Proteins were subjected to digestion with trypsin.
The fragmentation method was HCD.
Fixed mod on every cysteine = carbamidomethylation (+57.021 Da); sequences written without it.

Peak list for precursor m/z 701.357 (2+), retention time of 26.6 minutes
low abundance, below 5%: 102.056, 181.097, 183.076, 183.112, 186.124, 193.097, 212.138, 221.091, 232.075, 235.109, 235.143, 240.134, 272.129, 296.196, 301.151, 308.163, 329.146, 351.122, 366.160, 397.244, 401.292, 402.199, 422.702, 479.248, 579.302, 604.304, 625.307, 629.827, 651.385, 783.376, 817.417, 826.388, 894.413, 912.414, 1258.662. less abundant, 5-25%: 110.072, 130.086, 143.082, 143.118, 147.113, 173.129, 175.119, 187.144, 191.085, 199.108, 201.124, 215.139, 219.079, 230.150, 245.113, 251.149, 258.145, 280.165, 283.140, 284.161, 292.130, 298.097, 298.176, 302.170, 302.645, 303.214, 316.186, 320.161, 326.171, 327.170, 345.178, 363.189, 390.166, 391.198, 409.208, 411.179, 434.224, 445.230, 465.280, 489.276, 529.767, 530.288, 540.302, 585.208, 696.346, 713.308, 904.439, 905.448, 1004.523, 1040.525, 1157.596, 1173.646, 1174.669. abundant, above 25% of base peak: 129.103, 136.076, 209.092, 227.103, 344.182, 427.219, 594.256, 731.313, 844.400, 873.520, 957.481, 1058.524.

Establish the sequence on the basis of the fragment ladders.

Precursor m/z = 701.357, charge = 2+, neutral mass = 1400.699 Da.

y series, C-terminal end first, starting from the mass of water plus a proton (19.018):
y1 147.113: +128.095 = K
y3 363.189: +216.076 = tentatively D + T, or E + S, order unknown
y4 434.224: +71.035 = A
y5 594.256: +160.032 = C(+57.02)
y6 731.313: +137.057 = H
y7 844.400: +113.087 = L/I
y8 957.481: +113.081 = L/I
y9 1058.524: +101.043 = T
y10 1157.596: +99.072 = V
Spacing between the final y ion and MH+: 244.11 = tentatively F + P, or L/I + M, order unknown

The b series is read from the N-terminus and starts from a proton (1.007):
b2 245.113: +244.106 = tentatively F + P, or L/I + M, or M(+15.99) + P, order unknown
b3 344.182: +99.069 = V
b4 445.230: +101.048 = T

From these steps alone: {244.106}VTLLHCA{216.076}K. I and L are not distinguished.

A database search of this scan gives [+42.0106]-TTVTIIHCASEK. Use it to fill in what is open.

The gap of 244.106 is [+42.0106]-TT, calculated 244.106.
The gap of 216.076 is SE, calculated 216.075.
Its calculated mass is 1400.697 Da, and the precursor gives 1400.699.

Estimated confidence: confident
Peak annotations: E immonium at 102.056 | H immonium at 110.072 | y1-H2O+ at 129.103 | y1-NH3+ at 130.086 | y1+ at 147.113 | int TV-CO at 173.129 | int TV-H2O at 183.112 | int TI-CO at 187.144 | int TV at 201.124 | int TI at 215.139 | b2-H2O+ at 227.103 | int CA at 232.075 | b2+ at 245.113 | int IH at 251.149 | y2-H2O+ at 258.145 | int TVT-H2O at 284.161 | int HC at 298.097 | int TVT at 302.170 | a3+ at 316.186 | b3-H2O+ at 326.171 | b3+ at 344.182 | y3-H2O+ at 345.178 | y3+ at 363.189 | y6++ at 366.160 | int IHC at 411.179 | y7++ at 422.702 | b4-H2O+ at 427.219 | y4+ at 434.224 | b4+ at 445.230 | int TIIH at 465.280 | y8++ at 479.248 | y9++ at 529.767 | b5-H2O+ at 540.302 | y10++ at 579.302 | y5+ at 594.256 | y11++ at 629.827 | y6-H2O+ at 713.308 | y6+ at 731.313 | y7-H2O+ at 826.388 | y7+ at 844.400 | y8+ at 957.481 | y9-H2O+ at 1040.525 | y9+ at 1058.524 | y10+ at 1157.596